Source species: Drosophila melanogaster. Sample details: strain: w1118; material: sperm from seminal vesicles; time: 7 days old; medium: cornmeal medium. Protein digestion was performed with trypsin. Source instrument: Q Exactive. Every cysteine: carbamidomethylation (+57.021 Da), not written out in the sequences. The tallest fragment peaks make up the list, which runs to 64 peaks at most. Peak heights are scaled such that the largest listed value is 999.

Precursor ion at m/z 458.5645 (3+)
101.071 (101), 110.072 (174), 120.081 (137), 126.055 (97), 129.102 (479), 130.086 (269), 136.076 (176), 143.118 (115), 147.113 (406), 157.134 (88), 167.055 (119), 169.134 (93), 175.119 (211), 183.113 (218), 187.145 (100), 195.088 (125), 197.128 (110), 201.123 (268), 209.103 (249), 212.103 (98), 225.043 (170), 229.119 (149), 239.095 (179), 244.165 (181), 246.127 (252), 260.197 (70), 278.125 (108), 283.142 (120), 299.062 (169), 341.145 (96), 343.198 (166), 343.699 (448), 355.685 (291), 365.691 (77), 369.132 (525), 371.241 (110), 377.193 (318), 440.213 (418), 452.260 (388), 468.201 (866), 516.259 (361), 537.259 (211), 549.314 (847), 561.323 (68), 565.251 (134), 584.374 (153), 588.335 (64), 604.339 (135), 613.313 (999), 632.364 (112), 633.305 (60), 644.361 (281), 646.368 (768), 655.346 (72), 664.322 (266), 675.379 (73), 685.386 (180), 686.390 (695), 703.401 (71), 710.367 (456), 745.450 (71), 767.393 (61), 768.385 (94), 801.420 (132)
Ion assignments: 175.119 (y1 +R), 516.259 (y4 +PM(+15.99)P), 613.313 (y5 +P), 710.367 (y6 +P), 355.685 (y6^2+), 209.103 (b2 +AH), 369.132 (b3 +C), 468.201 (b4 +V), 565.251 (b5 +P), 664.322 (b6 +V), 452.260 (y4-CH4SO), 549.314 (y5-CH4SO), 646.368 (y6-CH4SO), 537.259 (a5), 110.072 (H immonium)
Possible peptides:
- AHCVPVPPPM(+15.99)PR [99%]
Modified residues: oxidation on M10 | Error: -2.0 ppm | Matched intensity: 45% | Organism: Drosophila melanogaster | Observed mass: 1372.672 Da | Order not shown by the fragments: A1-H2, P9-P11